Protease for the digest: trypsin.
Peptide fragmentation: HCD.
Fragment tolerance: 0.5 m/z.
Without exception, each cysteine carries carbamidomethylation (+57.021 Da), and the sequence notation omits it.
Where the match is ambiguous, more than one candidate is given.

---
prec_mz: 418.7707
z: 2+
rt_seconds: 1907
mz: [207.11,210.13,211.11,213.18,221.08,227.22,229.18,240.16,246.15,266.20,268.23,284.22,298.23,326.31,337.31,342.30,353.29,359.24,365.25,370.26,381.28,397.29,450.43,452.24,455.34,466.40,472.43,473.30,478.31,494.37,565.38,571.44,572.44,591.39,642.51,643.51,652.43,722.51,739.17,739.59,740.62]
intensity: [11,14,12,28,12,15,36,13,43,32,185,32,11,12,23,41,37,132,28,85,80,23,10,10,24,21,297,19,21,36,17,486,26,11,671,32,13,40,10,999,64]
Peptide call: PPAVLLAR 0.99
Elemental formula: C39H69N11O9; Precursor error: -1.3 ppm; Intensity explained: 84%; Bonds covered: 6 of 7; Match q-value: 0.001; Order taken from the database: A7-R8
Fragment matches:
mz,ion
229.18,y2-NH3
246.15,y2
266.20,b3
337.31,a4
342.30,y3-NH3
359.24,y3
365.25,b4
370.26,y7(2+)
455.34,y4-NH3
472.43,y4
473.30,y4 13C
478.31,b5
571.44,y5
572.44,y5 13C
591.39,b6
642.51,y6
643.51,y6 13C
722.51,y7-NH3
739.59,y7
740.62,y7 13C